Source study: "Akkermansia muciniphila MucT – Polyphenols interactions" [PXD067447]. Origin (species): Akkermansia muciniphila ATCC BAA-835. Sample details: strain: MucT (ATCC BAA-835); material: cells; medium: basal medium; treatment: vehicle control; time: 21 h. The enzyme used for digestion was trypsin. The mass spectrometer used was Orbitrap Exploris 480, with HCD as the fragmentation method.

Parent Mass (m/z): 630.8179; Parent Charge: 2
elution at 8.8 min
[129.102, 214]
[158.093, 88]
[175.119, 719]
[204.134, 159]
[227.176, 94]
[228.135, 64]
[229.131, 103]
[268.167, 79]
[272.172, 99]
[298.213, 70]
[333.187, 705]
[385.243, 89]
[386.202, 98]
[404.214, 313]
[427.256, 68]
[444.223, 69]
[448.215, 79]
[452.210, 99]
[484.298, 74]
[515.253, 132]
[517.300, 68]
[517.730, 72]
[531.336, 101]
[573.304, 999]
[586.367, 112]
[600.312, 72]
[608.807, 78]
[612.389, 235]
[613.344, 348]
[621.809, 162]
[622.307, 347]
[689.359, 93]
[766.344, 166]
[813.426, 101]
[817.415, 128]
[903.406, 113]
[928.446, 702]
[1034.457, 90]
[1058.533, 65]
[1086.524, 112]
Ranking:
1. DATRQQLDSAR, probability 0.99
PTMs: none | Chemical formula: C49H85N19O20 | Error: -0.5 ppm | Source protein: Uncharacterized protein (Amuc_0919, B2UQL6) | Residues: 133-143 | Organism: Akkermansia muciniphila | Precursor neutral mass: 1259.621 Da
Matched peaks: y1-NH3 = 158.093, y1 = 175.119, y2-NH3 = 229.131, y3 = 333.187, b4 = 444.223, y4 = 448.215, y10++ = 573.304, precursor-H2O++ = 621.809, precursor-NH3++ = 622.307, y6 = 689.359, b7 = 813.426, y7 = 817.415, b8 = 928.446, b10 = 1086.524